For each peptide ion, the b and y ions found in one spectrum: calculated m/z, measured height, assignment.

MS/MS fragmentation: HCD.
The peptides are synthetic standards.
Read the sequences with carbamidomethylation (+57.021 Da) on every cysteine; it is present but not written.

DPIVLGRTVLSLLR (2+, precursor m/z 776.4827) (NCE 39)
<pre>
175.119:0.15 <y1>
213.087:0.04 <b2>
326.171:0.08 <b3>
425.239:0.03 <b4>
488.319:0.01 <y4>
613.901:0.01 <y11(2+)>
700.472:0.01 <y6>
718.969:1.00 <y13(2+)>
801.519:0.03 <y7>
</pre>

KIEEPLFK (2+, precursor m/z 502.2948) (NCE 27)
<pre>
147.113:1.00 <y1>
242.186:0.09 <b2>
294.181:0.38 <y2>
407.265:0.02 <y3>
438.247:0.04 <y7(2+)>
500.271:0.11 <b4>
504.318:0.42 <y4>
597.324:0.07 <b5>
633.361:0.11 <y5>
710.408:0.35 <b6>
762.403:0.69 <y6>
857.477:0.20 <b7>
875.487:0.73 <y7>
</pre>

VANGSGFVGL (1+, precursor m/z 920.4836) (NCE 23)
<pre>
429.209:0.07 <b5>
486.231:0.04 <b6>
492.282:0.06 <y5>
579.314:0.05 <y6>
633.299:0.35 <b7>
636.335:0.13 <y7>
732.367:1.00 <b8>
750.378:0.22 <y8>
789.389:0.15 <b9>
821.415:0.05 <y9>
</pre>

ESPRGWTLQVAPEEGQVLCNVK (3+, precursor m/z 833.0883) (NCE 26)
<pre>
147.113:0.05 <y1>
360.224:0.02 <y3>
464.238:0.02 <b8(2+)>
520.255:0.11 <y4>
528.267:0.45 <b9(2+)>
577.801:0.35 <b10(2+)>
613.320:0.13 <b11(2+)>
633.339:0.15 <y5>
636.816:0.94 <y11(2+)>
672.335:0.21 <y12(2+)>
713.337:0.02 <b6>
726.367:0.01 <b13(2+)>
732.407:0.06 <y6>
814.384:0.06 <b7>
860.466:0.02 <y7>
883.429:0.01 <b16(2+)>
917.487:0.17 <y8>
927.468:0.15 <b8>
932.963:0.02 <b17(2+)>
1046.530:0.12 <y9>
1055.527:0.23 <b9>
1126.542:0.06 <b20(2+)>
1154.595:0.19 <b10>
1175.573:0.07 <y10>
1225.632:0.51 <b11>
1272.625:1.00 <y11>
1343.662:0.17 <y12>
1442.731:0.04 <y13>
</pre>

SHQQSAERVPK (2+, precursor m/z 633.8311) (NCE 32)
<pre>
147.113:0.04 <y1>
225.098:1.00 <b2>
244.166:0.43 <y2>
353.157:0.34 <b3>
462.718:0.13 <b8(2+)>
481.215:0.05 <b4>
499.335:0.07 <y4>
512.252:0.21 <b9(2+)>
521.786:0.17 <y9(2+)>
590.315:0.26 <y10(2+)>
699.415:0.07 <y6>
786.447:0.33 <y7>
914.505:0.47 <y8>
924.428:0.06 <b8>
1023.497:0.29 <b9>
1042.564:0.70 <y9>
</pre>

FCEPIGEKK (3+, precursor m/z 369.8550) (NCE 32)
<pre>
147.113:0.34 <y1>
231.140:0.04 <y4(2+)>
275.208:0.61 <y2>
287.682:0.01 <y5(2+)>
308.106:0.55 <b2>
336.208:0.12 <y6(2+)>
404.250:0.05 <y3>
437.149:0.42 <b3>
461.272:1.00 <y4>
480.745:0.01 <y8(2+)>
534.202:0.10 <b4>
574.356:0.16 <y5>
671.409:0.45 <y6>
800.451:0.01 <y7>
</pre>

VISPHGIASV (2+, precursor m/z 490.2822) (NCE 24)
<pre>
118.086:0.10 <y1>
205.118:0.18 <y2>
213.160:0.43 <b2>
276.155:0.03 <y3>
300.192:0.06 <b3>
384.206:0.04 <y8(2+)>
388.227:0.01 <b8(2+)>
431.743:0.04 <b9(2+)>
440.748:0.07 <y9(2+)>
446.261:0.01 <y5>
534.303:0.02 <b5>
583.320:0.22 <y6>
591.325:0.01 <b6>
680.373:0.12 <y7>
704.409:0.06 <b7>
767.405:1.00 <y8>
775.446:0.16 <b8>
862.478:0.11 <b9>
880.489:0.11 <y9>
</pre>

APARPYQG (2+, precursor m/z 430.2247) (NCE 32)
<pre>
169.097:0.19 <b2>
204.098:0.09 <y2>
240.134:0.08 <b3>
328.679:0.08 <b6(2+)>
394.706:0.39 <y7(2+)>
396.235:0.12 <b4>
464.214:0.12 <y4>
620.315:0.14 <y5>
656.352:0.27 <b6>
691.352:1.00 <y6>
788.405:0.47 <y7>
</pre>

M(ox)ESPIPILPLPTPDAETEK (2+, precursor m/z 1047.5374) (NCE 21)
<pre>
277.085:0.15 <b2>
364.117:0.24 <b3>
461.170:0.03 <b4>
574.254:1.00 <b5>
577.283:0.03 <y5>
760.914:0.15 <y14(2+)>
784.391:0.26 <b7>
789.362:0.09 <y7>
865.982:0.15 <y16(2+)>
897.475:0.47 <b8>
909.498:0.12 <y17(2+)>
987.463:0.24 <y9>
1107.612:0.12 <b10>
1197.600:0.65 <y11>
1305.712:0.03 <b12>
1310.684:0.26 <y12>
1520.821:0.82 <y14>
1730.958:0.06 <y16>
</pre>

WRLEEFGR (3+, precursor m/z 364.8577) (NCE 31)
<pre>
175.119:0.37 <y1>
190.108:0.06 <y3(2+)>
232.140:0.56 <y2>
343.188:0.20 <b2>
379.209:0.72 <y3>
453.743:1.00 <y7(2+)>
456.272:0.07 <b3>
508.251:0.30 <y4>
585.314:0.18 <b4>
637.294:0.09 <y5>
714.357:0.14 <b5>
750.378:0.08 <y6>
</pre>

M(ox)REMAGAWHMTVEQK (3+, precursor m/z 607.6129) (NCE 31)
<pre>
147.113:0.47 <y1>
275.171:0.37 <y2>
346.646:0.07 <b6(2+)>
404.214:0.07 <y3>
436.718:0.50 <y7(2+)>
503.282:0.07 <y4>
543.734:1.00 <b9(2+)>
604.330:0.53 <y5>
609.254:0.37 <b10(2+)>
659.778:0.63 <b11(2+)>
709.312:0.20 <b12(2+)>
735.371:0.77 <y6>
763.323:0.60 <b7>
773.834:0.93 <b13(2+)>
837.863:0.23 <b14(2+)>
872.429:0.33 <y7>
949.402:0.70 <b8>
1058.509:0.07 <y8>
</pre>

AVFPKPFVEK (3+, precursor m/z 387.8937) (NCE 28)
<pre>
147.113:0.15 <y1>
171.113:0.24 <b2>
276.155:0.08 <y2>
310.176:0.04 <y5(2+)>
374.224:0.13 <y6(2+)>
375.224:0.07 <y3>
422.750:0.65 <y7(2+)>
496.284:0.61 <y8(2+)>
522.292:0.04 <y4>
545.818:0.01 <y9(2+)>
619.345:1.00 <y5>
747.440:0.24 <y6>
844.493:0.27 <y7>
</pre>